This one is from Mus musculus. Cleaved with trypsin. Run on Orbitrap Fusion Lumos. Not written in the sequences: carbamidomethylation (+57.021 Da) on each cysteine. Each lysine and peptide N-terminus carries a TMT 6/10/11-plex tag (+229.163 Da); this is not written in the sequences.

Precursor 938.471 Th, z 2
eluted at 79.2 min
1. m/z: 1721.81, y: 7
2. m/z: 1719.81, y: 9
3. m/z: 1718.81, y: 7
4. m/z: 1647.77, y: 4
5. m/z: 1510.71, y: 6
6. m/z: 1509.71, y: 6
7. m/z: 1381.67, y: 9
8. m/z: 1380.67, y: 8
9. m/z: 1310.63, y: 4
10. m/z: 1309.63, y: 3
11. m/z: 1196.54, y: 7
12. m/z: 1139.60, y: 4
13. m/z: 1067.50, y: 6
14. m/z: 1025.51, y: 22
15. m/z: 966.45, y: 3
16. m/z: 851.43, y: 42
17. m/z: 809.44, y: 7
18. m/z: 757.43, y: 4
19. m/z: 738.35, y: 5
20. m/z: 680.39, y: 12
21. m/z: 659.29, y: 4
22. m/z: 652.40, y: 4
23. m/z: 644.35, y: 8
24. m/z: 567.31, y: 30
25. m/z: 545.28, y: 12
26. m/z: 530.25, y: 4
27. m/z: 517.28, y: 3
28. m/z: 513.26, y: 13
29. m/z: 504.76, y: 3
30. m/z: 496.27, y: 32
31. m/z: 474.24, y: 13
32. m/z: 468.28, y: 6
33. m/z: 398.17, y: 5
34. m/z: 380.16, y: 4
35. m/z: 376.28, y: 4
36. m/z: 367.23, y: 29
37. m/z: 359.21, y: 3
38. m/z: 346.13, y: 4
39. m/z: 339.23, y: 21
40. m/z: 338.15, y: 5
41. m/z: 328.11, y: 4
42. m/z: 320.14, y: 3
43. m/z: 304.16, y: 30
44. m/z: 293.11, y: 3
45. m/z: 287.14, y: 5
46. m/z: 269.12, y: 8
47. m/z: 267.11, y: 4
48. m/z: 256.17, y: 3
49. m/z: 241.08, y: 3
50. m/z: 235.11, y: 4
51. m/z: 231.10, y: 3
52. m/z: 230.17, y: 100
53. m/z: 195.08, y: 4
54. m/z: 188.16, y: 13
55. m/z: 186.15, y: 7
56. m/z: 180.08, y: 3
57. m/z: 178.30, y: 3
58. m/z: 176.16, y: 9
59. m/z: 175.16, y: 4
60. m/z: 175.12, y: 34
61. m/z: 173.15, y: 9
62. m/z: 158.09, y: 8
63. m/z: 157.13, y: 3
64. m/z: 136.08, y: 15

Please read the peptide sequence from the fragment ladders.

From precursor m/z 938.471 and charge 2+, the neutral mass comes to 1874.927 Da.

y ladder, starting at 19.018 for water plus a proton, read from the C-terminus:
y1 175.12: +156.10 = R
y2 304.16: +129.04 = E
y(n) 738.35: +434.19 = an unresolved gap
y(n) 851.43: +113.08 = L/I
y(n) 966.45: +115.02 = D
y(n) 1067.50: +101.05 = T
y(n) 1196.54: +129.04 = E
y(n) 1309.63: +113.09 = L/I
y(n) 1380.67: +71.04 = A
y(n) 1509.71: +129.04 = E
Delta mass, final y ion to intact peptide (MH+): 366.22 = H with the terminal +229.16

The b series goes from the N-terminus, and its starting value is a proton (1.007):
b1 367.23: +366.22 = H with the terminal +229.16
b2 496.27: +129.04 = E
b3 567.31: +71.04 = A
b4 680.39: +113.08 = L/I
b5 809.44: +129.05 = E
b7 1025.51: +216.07 = a gap, perhaps D + T, or E + S

Putting the steps together: HEALETDL[434.19 Da]ER. This is not a full sequence. Leu and Ile weigh the same, so both are written L.

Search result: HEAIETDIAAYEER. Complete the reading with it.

The gap of 434.19 is AAYE, calculated 434.180.
The peptide's calculated mass is 1874.921 Da.

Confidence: 0.99
Peak assignments: 175.12: y1, 304.16: y2, 738.35: y6, 851.43: y7, 966.45: y8, 1067.50: y9, 1196.54: y10, 1309.63: y11, 1380.67: y12, 1509.71: y13, 367.23: b1, 496.27: b2, 567.31: b3, 680.39: b4, 809.44: b5, 1025.51: b7, 513.26: b7++, 158.09: y1-NH3, 287.14: y2-NH3, 339.23: a1, 468.28: a2, 652.40: a4, 231.10: int(ET), 235.11: int(AY), 256.17: int(IAA), 293.11: int(YE), 328.11: int(ETD-H2O), 346.13: int(ETD), 136.08: Y immonium, 230.17: intact tag, 1310.63: y11 isotope, 1381.67: y12 isotope, 1510.71: y13 isotope